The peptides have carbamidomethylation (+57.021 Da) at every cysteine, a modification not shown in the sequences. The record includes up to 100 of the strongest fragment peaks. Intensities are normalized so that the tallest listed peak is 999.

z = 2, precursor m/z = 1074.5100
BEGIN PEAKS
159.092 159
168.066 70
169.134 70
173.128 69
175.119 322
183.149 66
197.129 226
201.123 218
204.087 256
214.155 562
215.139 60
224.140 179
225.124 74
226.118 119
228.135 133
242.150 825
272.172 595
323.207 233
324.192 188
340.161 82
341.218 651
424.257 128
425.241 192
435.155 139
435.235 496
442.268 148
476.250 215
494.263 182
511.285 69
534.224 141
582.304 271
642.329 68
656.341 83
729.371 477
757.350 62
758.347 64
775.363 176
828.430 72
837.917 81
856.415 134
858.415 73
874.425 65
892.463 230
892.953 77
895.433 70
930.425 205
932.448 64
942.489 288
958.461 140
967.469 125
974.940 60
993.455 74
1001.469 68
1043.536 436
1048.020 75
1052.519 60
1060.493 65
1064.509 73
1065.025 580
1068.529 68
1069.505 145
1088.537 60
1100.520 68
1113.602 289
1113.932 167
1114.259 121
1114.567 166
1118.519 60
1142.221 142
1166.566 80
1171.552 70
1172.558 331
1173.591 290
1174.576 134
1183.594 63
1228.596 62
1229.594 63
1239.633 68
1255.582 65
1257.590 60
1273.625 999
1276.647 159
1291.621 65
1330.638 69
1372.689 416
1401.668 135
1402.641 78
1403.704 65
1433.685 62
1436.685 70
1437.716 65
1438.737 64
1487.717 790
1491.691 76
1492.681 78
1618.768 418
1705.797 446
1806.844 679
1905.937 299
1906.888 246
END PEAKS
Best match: QLVTSMDVTETNVFFYPR as its M+1 isotope (very likely)
Modifications: none; Calculated mass: 2146.0405 Da; Share of listed intensity explained: 66%; Protein: Protein transport protein Sec24C (SEC24C, P53992); Taxon: Homo sapiens
Labelled peaks:
internal VT-28: 173.128
y1: 175.119
internal VT: 201.123
a2: 214.155
b2-18: 224.140
b2-17: 225.124
b2: 242.150
y2: 272.172
b3-18: 323.207
b3-17: 324.192
b3: 341.218
b4-18: 424.257
b4-17: 425.241
internal TSMD: 435.155
y3: 435.235
b4: 442.268
b5-18: 511.285
y4: 582.304
b6-18: 642.329
y5: 729.371
b7-18: 757.350
b7-17: 758.347
b7: 775.363
y6: 828.430
b8-18: 856.415
b8: 874.425
y7: 942.489
b9-17: 958.461
y17-17^2+: 1001.469
y8: 1043.536
p-18^2+: 1065.025
y9: 1172.558
y10: 1273.625
y11: 1372.689
b13-17: 1401.668
y12: 1487.717
y13: 1618.768
y14: 1705.797
y15: 1806.844
y16: 1905.937

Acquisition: Sample from Homo sapiens. Sample conditions: material: glioblastoma cell line cells. Fragment ions were generated by HCD.